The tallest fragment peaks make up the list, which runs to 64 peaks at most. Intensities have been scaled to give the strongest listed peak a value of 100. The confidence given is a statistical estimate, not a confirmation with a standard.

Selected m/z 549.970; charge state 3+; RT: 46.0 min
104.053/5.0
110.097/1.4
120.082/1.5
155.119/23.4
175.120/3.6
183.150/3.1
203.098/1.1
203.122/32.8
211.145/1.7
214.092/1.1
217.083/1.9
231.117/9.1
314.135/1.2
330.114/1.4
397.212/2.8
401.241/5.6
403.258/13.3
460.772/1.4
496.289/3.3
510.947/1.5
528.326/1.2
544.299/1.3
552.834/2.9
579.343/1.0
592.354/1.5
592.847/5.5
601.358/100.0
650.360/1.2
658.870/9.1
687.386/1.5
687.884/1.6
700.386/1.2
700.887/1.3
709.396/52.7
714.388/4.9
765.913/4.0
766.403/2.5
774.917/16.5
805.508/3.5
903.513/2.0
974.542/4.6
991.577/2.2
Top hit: VMTDPIADFLTRIR
Match confidence: 0.99
Modifications: none
Molecular formula: C73H122N20O21S
Explained intensity: 87%
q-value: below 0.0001
Measured neutral mass: 1646.888 Da
Order taken from the database: F9-I13
Annotation: imm(M) at 104.05 | imm(F) at 120.08 | y1 at 175.12 | internal-PI-CO at 183.15 | a2 at 203.12 | internal-PI at 211.15 | internal-TD at 217.08 | b2 at 231.12 | internal-TDP at 314.14 | internal-DPIA at 397.21 | y6²⁺ at 403.26 | y7²⁺ at 460.77 | y8²⁺ at 496.29 | y4-NH3 at 528.33 | precursor-NH3³⁺ at 544.30 | y9²⁺ at 552.83 | y10-H2O²⁺ at 592.35 | y10-NH3²⁺ at 592.85 | y10²⁺ at 601.36 | y11-NH3²⁺ at 650.36 | y11²⁺ at 658.87 | y12-H2O²⁺ at 700.39 | y12-NH3²⁺ at 700.89 | y12²⁺ at 709.40 | y13-H2O²⁺ at 765.91 | y13-NH3²⁺ at 766.40 | y13²⁺ at 774.92 | y6 at 805.51 | y7-NH3 at 903.51 | y8-NH3 at 974.54 | y8 at 991.58

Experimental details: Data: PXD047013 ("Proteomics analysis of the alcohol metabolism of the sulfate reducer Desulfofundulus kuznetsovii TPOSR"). Organism: Desulfofundulus sp. TPOSR. Cell pellets sonicated in Tris-HCl, reduced (DTT), denatured (urea), alkylated (acrylamide), protein aggregation capture on magnetic beads, trypsin digestion, C8 cleanup; nanoLC C18 50 min gradient, Orbitrap Exploris 480 MS/MS, label-free quantification. Sample details: strain: TPOSR (DSM 110707); genome: GCF_011393055.1; material: cells; treatment: lactate (20 mM) as electron donor; time: mid-exponential phase. Proteins were digested with trypsin. Acquired on Orbitrap Exploris 480 with HCD.